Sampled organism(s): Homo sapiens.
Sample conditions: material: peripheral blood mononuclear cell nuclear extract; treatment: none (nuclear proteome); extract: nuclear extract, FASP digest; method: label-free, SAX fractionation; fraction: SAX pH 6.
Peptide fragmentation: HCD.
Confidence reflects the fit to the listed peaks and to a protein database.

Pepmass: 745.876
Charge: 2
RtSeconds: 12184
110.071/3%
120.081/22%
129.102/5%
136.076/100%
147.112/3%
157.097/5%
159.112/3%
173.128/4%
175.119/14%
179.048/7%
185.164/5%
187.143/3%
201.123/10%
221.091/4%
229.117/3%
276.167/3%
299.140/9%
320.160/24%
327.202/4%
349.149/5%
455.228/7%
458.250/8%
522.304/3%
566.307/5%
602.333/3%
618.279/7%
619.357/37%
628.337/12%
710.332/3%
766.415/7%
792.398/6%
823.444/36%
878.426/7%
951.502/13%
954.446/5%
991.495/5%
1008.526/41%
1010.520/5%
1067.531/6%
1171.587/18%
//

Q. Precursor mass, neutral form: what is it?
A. 1489.737 Da; that is (m/z − 1.00728) times 2.

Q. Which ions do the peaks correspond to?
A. 175.12 y1; 522.30 y4; 619.36 y5; 823.44 y7; 951.50 y8; 1008.53 y9; 1171.59 y10; 157.10 b2; 320.16 b3; 602.33 y5-NH3; 991.50 y9-NH3; 129.10 a2; 221.09 internal GY; 349.15 internal YGQ; 120.08 immonium F; 136.08 immonium Y

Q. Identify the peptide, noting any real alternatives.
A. VGYYGQGFPSFLR (prob. 99%)

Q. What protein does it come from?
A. Dedicator of cytokinesis protein 2 (DOCK2, Q92608), residues 1345 to 1357 (not unique: other genes encoding it, 1).

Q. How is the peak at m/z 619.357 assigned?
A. The peak at m/z 619.357 is the ion y5, which here means the last 5 residues (PSFLR), charge 1+.